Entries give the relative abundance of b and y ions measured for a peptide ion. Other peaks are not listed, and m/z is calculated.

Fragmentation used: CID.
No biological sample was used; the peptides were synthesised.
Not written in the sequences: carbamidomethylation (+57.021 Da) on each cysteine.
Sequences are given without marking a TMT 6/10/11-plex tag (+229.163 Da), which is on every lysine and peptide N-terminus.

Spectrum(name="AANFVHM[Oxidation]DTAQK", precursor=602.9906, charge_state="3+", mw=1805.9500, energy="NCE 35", peakList=[
    (1075.540,3,"y_7"),
    (938.481,20,"y_6"),
    (869.483,14,"b_6"),
    (791.446,40,"y_5"),
    (753.882,6,"y_11(2+)"),
    (732.424,80,"b_5"),
    (716.348,20,"b_11(2+)"),
    (676.419,34,"y_4"),
    (661.342,6,"y_9(2+)"),
    (652.319,20,"b_10(2+)"),
    (633.356,23,"b_4"),
    (616.800,14,"b_9(2+)"),
    (587.808,11,"y_8(2+)"),
    (575.371,100,"y_3"),
    (566.276,51,"b_8(2+)"),
    (538.274,49,"y_7(2+)"),
    (508.763,37,"b_7(2+)"),
    (504.334,46,"y_2"),
    (486.287,11,"b_3"),
    (469.744,6,"y_6(2+)"),
    (435.245,63,"b_6(2+)"),
    (376.276,34,"y_1")
])

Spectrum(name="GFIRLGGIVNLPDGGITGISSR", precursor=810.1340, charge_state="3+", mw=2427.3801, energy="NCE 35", peakList=[
    (1385.738,2,"y_14"),
    (1369.852,9,"b_11"),
    (1286.670,6,"y_13"),
    (1256.768,8,"b_10"),
    (1172.627,6,"y_12"),
    (1142.725,4,"b_9"),
    (1127.641,8,"b_21(2+)"),
    (1084.125,2,"b_20(2+)"),
    (1071.605,2,"y_21(2+)"),
    (1059.543,68,"y_11"),
    (1043.656,7,"b_8"),
    (1040.609,8,"b_19(2+)"),
    (998.071,3,"y_20(2+)"),
    (984.067,11,"b_18(2+)"),
    (962.490,10,"y_10"),
    (955.557,2,"b_17(2+)"),
    (941.529,4,"y_19(2+)"),
    (930.572,2,"b_7"),
    (905.033,9,"b_16(2+)"),
    (873.551,3,"b_6"),
    (863.478,2,"y_18(2+)"),
    (848.491,46,"b_15(2+)"),
    (847.463,83,"y_9"),
    (819.980,2,"b_14(2+)"),
    (791.469,77,"b_13(2+)"),
    (790.442,8,"y_8"),
    (778.426,7,"y_16(2+)"),
    (733.420,7,"y_7"),
    (703.445,3,"b_4"),
    (693.373,2,"y_14(2+)"),
    (685.430,73,"b_11(2+)"),
    (628.887,100,"b_10(2+)"),
    (620.336,18,"y_6"),
    (586.817,2,"y_12(2+)"),
    (571.866,10,"b_9(2+)"),
    (547.344,3,"b_3"),
    (530.275,10,"y_11(2+)"),
    (522.332,7,"b_8(2+)"),
    (519.289,5,"y_5"),
    (465.790,2,"b_7(2+)"),
    (462.267,1,"y_4"),
    (434.260,1,"b_2"),
    (352.226,2,"b_4(2+)"),
    (349.183,1,"y_3"),
    (287.192,3,"b_1")
])

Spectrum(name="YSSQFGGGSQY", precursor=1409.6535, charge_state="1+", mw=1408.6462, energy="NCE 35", peakList=[
    (1228.580,100,"b_10"),
    (1100.521,53,"b_9"),
    (1017.427,5,"y_10"),
    (1013.489,41,"b_8"),
    (956.468,35,"b_7"),
    (930.395,2,"y_9"),
    (899.446,35,"b_6"),
    (842.425,61,"b_5"),
    (715.305,4,"y_7"),
    (695.356,54,"b_4"),
    (568.236,2,"y_6"),
    (567.298,13,"b_3"),
    (480.266,11,"b_2"),
    (393.234,2,"b_1")
])

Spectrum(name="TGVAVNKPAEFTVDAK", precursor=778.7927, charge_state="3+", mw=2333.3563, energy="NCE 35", peakList=[
    (1206.657,33,"y_9"),
    (1128.714,6,"b_7"),
    (1109.604,3,"y_8"),
    (1038.567,7,"y_7"),
    (1002.580,27,"y_15(2+)"),
    (980.051,11,"b_15(2+)"),
    (944.533,100,"b_14(2+)"),
    (924.535,31,"y_13(2+)"),
    (909.524,28,"y_6"),
    (889.017,15,"y_12(2+)"),
    (887.019,15,"b_13(2+)"),
    (839.482,22,"y_11(2+)"),
    (837.485,25,"b_12(2+)"),
    (786.961,13,"b_11(2+)"),
    (782.461,2,"y_10(2+)"),
    (771.456,3,"b_6"),
    (762.456,17,"y_5"),
    (713.427,44,"b_10(2+)"),
    (661.408,9,"y_4"),
    (657.413,12,"b_5"),
    (648.906,20,"b_9(2+)"),
    (613.387,2,"b_8(2+)"),
    (603.832,2,"y_9(2+)"),
    (564.861,68,"b_7(2+)"),
    (562.340,16,"y_3"),
    (558.345,13,"b_4"),
    (487.308,16,"b_3"),
    (447.313,92,"y_2"),
    (388.239,6,"b_2"),
    (376.276,8,"y_1"),
    (331.218,4,"b_1")
])

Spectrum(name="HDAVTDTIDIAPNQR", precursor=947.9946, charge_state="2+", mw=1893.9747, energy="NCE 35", peakList=[
    (1720.870,5,"b_14"),
    (1528.760,15,"y_14"),
    (1413.733,40,"y_13"),
    (1381.716,16,"b_11"),
    (1342.696,17,"y_12"),
    (1310.679,19,"b_10"),
    (1243.628,29,"y_11"),
    (1197.595,72,"b_9"),
    (1142.580,7,"y_10"),
    (1082.568,5,"b_8"),
    (1027.553,57,"y_9"),
    (969.484,8,"b_7"),
    (926.505,20,"y_8"),
    (868.436,73,"b_6"),
    (813.421,15,"y_7"),
    (796.910,6,"b_13(2+)"),
    (753.409,9,"b_5"),
    (707.370,1,"y_13(2+)"),
    (698.394,100,"y_6"),
    (691.362,1,"b_11(2+)"),
    (671.852,2,"y_12(2+)"),
    (652.362,23,"b_4"),
    (599.301,3,"b_9(2+)"),
    (585.310,20,"y_5"),
    (571.794,3,"y_10(2+)"),
    (553.293,18,"b_3"),
    (514.273,19,"y_4"),
    (485.246,1,"b_7(2+)"),
    (482.256,42,"b_2"),
    (463.756,1,"y_8(2+)"),
    (367.229,9,"b_1")
])

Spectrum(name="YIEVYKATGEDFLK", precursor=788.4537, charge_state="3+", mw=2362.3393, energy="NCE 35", peakList=[
    (1728.994,1,"y_11"),
    (1727.926,1,"b_11"),
    (1325.787,1,"b_7"),
    (1254.750,2,"b_6"),
    (1109.604,12,"y_8"),
    (1038.567,12,"y_7"),
    (994.543,16,"b_13(2+)"),
    (986.064,31,"y_13(2+)"),
    (937.519,26,"y_6"),
    (929.522,19,"y_12(2+)"),
    (897.492,6,"b_5"),
    (880.498,5,"y_5"),
    (865.000,100,"y_11(2+)"),
    (815.466,18,"y_10(2+)"),
    (806.953,17,"b_10(2+)"),
    (751.455,12,"y_4"),
    (742.432,8,"b_9(2+)"),
    (734.429,15,"b_4"),
    (733.935,8,"y_9(2+)"),
    (713.921,18,"b_8(2+)"),
    (663.397,22,"b_7(2+)"),
    (636.428,51,"y_3"),
    (635.360,20,"b_3"),
    (627.879,25,"b_6(2+)"),
    (506.318,8,"b_2"),
    (489.360,8,"y_2"),
    (393.234,13,"b_1"),
    (376.276,14,"y_1")
])

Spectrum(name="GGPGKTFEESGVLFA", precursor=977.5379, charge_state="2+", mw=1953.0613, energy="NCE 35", peakList=[
    (1604.868,2,"b_12"),
    (1505.800,1,"b_11"),
    (1448.779,1,"b_10"),
    (1361.747,2,"b_9"),
    (1232.704,3,"b_8"),
    (1103.661,1,"b_7"),
    (956.593,1,"b_6"),
    (933.014,46,"b_14(2+)"),
    (859.480,100,"b_13(2+)"),
    (855.545,2,"b_5"),
    (802.938,82,"b_12(2+)"),
    (753.404,46,"b_11(2+)"),
    (724.893,8,"b_10(2+)"),
    (681.377,11,"b_9(2+)"),
    (616.856,7,"b_8(2+)"),
    (552.334,1,"b_7(2+)")
])

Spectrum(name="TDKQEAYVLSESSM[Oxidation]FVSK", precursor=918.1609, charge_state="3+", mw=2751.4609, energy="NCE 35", peakList=[
    (1506.857,8,"b_9"),
    (1458.771,4,"y_11"),
    (1393.773,9,"b_8"),
    (1359.703,11,"y_10"),
    (1294.704,9,"b_7"),
    (1246.619,25,"y_9"),
    (1211.632,4,"y_17(2+)"),
    (1189.104,28,"b_17(2+)"),
    (1159.587,13,"y_8"),
    (1154.119,8,"y_16(2+)"),
    (1145.588,66,"b_16(2+)"),
    (1131.641,13,"b_6"),
    (1096.053,30,"b_15(2+)"),
    (1060.604,6,"b_5"),
    (1030.544,30,"y_7"),
    (1022.519,32,"b_14(2+)"),
    (949.001,17,"b_13(2+)"),
    (943.512,15,"y_6"),
    (931.561,9,"b_4"),
    (905.485,23,"b_12(2+)"),
    (861.969,81,"b_11(2+)"),
    (856.480,19,"y_5"),
    (846.939,4,"y_13(2+)"),
    (811.421,6,"y_12(2+)"),
    (803.503,8,"b_3"),
    (797.448,45,"b_10(2+)"),
    (753.932,100,"b_9(2+)"),
    (729.889,4,"y_11(2+)"),
    (709.445,43,"y_4"),
    (697.390,100,"b_8(2+)"),
    (680.355,8,"y_10(2+)"),
    (647.856,74,"b_7(2+)"),
    (623.813,4,"y_9(2+)"),
    (566.324,23,"b_6(2+)"),
    (562.376,38,"y_3"),
    (530.806,13,"b_5(2+)"),
    (466.284,4,"b_4(2+)"),
    (463.308,57,"y_2"),
    (446.245,11,"b_2"),
    (428.744,4,"y_5(2+)"),
    (402.255,2,"b_3(2+)"),
    (376.276,26,"y_1")
])

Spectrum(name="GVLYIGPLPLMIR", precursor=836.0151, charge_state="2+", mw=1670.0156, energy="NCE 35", peakList=[
    (1496.911,6,"b_12"),
    (1384.839,8,"y_12"),
    (1383.827,2,"b_11"),
    (1285.770,31,"y_11"),
    (1252.787,1,"b_10"),
    (1172.686,46,"y_10"),
    (1139.703,1,"b_9"),
    (1042.650,43,"b_8"),
    (1009.623,48,"y_9"),
    (929.566,1,"b_7"),
    (896.539,100,"y_8"),
    (839.517,3,"y_7"),
    (775.492,73,"b_5"),
    (742.464,3,"y_6"),
    (692.923,1,"y_12(2+)"),
    (662.407,80,"b_4"),
    (643.389,2,"y_11(2+)"),
    (629.380,15,"y_5"),
    (586.847,4,"y_10(2+)"),
    (532.328,3,"y_4"),
    (505.315,3,"y_9(2+)"),
    (499.344,51,"b_3"),
    (386.260,31,"b_2"),
    (288.203,2,"y_2"),
    (287.192,13,"b_1")
])

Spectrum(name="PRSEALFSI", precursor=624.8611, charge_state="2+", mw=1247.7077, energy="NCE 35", peakList=[
    (1117.620,5,"b_8"),
    (1030.588,32,"b_7"),
    (883.520,47,"b_6"),
    (770.436,10,"b_5"),
    (699.399,6,"b_4"),
    (570.356,2,"b_3"),
    (559.314,98,"b_8(2+)"),
    (550.324,25,"y_5"),
    (515.798,100,"b_7(2+)"),
    (483.324,2,"b_2"),
    (442.264,25,"b_6(2+)"),
    (385.722,10,"b_5(2+)"),
    (366.202,3,"y_3"),
    (350.203,11,"b_4(2+)"),
    (219.134,9,"y_2")
])